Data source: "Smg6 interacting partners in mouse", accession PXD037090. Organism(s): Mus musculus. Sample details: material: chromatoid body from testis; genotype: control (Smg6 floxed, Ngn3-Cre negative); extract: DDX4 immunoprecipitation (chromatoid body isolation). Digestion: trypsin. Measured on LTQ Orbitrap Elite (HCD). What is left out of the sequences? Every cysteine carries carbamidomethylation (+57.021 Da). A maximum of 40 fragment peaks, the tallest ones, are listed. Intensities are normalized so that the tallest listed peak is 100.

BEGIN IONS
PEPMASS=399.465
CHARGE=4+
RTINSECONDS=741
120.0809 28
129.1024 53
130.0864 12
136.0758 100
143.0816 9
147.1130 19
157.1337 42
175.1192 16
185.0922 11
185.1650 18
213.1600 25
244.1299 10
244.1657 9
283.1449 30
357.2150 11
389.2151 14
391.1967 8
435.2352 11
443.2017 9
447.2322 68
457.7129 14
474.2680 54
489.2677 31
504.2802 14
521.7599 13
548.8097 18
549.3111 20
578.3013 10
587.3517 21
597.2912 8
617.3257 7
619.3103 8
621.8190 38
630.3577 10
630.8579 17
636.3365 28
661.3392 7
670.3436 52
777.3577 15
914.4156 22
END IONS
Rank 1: AAIPSIKHCLDNGAK 0.99
Mods: only the fixed ones | Molecular formula: C68H115N21O21S | Backbone bonds with an ion: 10 of 14 | From protein: Phosphoglycerate kinase 2 (Pgk2, P09041) | Precursor neutral mass: 1593.831 Da | Order taken from the database: L10-D11, N12-A14
Peak assignments:
mz,ion
129.1024,y1-H2O
130.0864,y1-NH3
143.0816,b2
147.1130,y1
389.2151,y4
447.2322,y12(3+)
457.7129,y8(2+)
521.7599,y9(2+)
578.3013,y10(2+)
617.3257,y6
621.8190,y11(2+)
661.3392,y12-H2O(2+)
670.3436,y12(2+)
777.3577,y7
914.4156,y8